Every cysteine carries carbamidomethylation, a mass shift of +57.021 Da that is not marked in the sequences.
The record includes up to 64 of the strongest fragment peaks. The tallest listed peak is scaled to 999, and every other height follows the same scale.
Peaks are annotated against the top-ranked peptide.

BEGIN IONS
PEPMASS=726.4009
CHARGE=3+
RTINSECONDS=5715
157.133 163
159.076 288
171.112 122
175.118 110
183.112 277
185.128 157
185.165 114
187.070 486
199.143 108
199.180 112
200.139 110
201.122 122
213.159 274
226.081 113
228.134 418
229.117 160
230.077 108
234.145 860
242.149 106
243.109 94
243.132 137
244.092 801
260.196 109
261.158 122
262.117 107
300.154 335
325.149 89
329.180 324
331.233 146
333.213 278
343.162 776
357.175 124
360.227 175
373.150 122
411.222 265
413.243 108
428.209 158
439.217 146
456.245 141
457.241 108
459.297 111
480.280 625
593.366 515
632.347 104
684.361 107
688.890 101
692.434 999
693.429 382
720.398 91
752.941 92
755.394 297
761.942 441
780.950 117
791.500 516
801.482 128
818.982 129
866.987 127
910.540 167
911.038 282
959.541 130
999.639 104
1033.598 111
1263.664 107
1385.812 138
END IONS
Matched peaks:
234.145 y2 +SK
333.213 y3 +V
480.280 y4 +F
593.366 y5 +I
692.434 y6 +V
791.500 y7 +V
1033.598 y9 +NQ
228.134 b2 +LN
343.162 b3 +D
456.245 b4 +L
684.361 b6 +LD
755.394 b7 +A
325.149 b3-H2O
439.217 b4-NH3
200.139 a2
720.398 precursor-H2O+++
157.133 AL-CO internal
159.076 DA-CO internal
185.128 AL internal
185.165 VI-CO internal
187.070 DA internal
199.143 VV internal
201.122 DL-CO internal
213.159 VI internal
229.117 DL internal
230.077 ND internal
243.109 NQ internal
243.132 LE internal
261.158 IF internal
262.117 FN internal
300.154 LDA internal
360.227 VIF internal
459.297 VVIF internal
ID: LNDLLDALEFNQVVIFVSK (confidence 99%)
Modified residues: none
Molecular formula: C101H161N23O30
Calculated monoisotopic mass: 2176.1780 Da
Mass error: +1.3 ppm
Matched intensity: 62%
Taxon: Phaeodactylum tricornutum
Measured neutral mass: 2176.181 Da

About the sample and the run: Sample species: Phaeodactylum tricornutum. Sample details: material: cells. Proteins were subjected to digestion with trypsin. The measurements were made on Q Exactive Plus.